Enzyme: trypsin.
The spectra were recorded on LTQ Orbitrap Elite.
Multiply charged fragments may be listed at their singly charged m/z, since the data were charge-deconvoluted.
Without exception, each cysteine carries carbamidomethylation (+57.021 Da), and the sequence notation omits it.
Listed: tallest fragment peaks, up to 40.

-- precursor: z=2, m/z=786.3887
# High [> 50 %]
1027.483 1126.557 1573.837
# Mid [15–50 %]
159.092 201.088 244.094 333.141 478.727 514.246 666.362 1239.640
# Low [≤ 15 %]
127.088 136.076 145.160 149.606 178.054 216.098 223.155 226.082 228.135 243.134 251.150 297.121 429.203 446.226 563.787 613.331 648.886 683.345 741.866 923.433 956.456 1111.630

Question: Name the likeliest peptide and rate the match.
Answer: HILGFDTGDAVLNEA (confident)

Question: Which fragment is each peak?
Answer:
201.09	y2-H2O
216.10	int. NE-CO
223.16	a2
226.08	int. NE-H2O
228.14	int. LN
244.09	int. NE
251.15	b2
333.14	y3
429.20	y4-NH3
446.23	y4
478.73	b9++
514.25	b10++
563.79	b11++
683.35	b6
741.87	b14++
956.46	b9
1027.48	b10
1126.56	b11
1239.64	b12

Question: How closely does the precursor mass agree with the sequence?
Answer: Calculated m/z 786.3886 implies an error of +0.1 ppm.

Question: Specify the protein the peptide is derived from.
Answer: RNA transcription, translation and transport factor protein (RTRAF, Q9Y224), residues 186 to 200.

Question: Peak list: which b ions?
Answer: b2, b6, b9, b10, b11, b12 and b14.